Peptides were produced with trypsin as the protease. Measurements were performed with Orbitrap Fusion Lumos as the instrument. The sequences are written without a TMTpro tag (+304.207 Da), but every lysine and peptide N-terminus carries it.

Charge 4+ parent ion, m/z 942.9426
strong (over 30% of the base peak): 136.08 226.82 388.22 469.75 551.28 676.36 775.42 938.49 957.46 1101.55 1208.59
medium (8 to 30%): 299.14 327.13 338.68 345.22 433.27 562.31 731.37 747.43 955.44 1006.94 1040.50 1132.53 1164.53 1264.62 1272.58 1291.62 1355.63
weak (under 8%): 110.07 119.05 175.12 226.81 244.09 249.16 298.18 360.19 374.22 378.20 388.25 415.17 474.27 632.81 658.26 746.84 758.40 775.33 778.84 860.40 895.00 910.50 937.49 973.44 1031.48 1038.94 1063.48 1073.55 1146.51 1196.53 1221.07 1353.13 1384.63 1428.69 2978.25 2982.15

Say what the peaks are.
110.07 (H immonium); 136.08 (Y immonium); 175.12 (y_1); 244.09 (int(EN)); 299.14 (int(YY-CO)); 327.13 (int(YY)); 345.22 (y_3); 360.19 (int(YIT-H2O)); 378.20 (int(YIT)); 415.17 (int(NYH)); 433.27 (b_1); 474.27 (y_4); 562.31 (b_2); 676.36 (b_3); 731.37 (y_7); 746.84 (y_14-CH4SO++); 747.43 (a_4); 758.40 (b_4-NH3); 775.42 (b_4); 778.84 (y_14++); 860.40 (y_8); 910.50 (a_5); 938.49 (b_5); 957.46 (y_9); 1006.94 (y_18-CH4SO++); 1038.94 (y_18++); 1040.50 (y_10-CH4SO); 1073.55 (a_6); 1101.55 (b_6); 1164.53 (y_21-CH4SO++); 1196.53 (y_21++); 1208.59 (y_12-CH4SO); 1264.62 (b_7); 1272.58 (y_12); 1355.63 (y_13-CH4SO)

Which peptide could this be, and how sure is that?
#1 QENVYYYITTLNENYHM(ox)PAM(ox)PEGAEEGIR - high, 99%

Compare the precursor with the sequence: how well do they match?
The theoretical m/z is 942.9425, which gives an error of +0.1 ppm.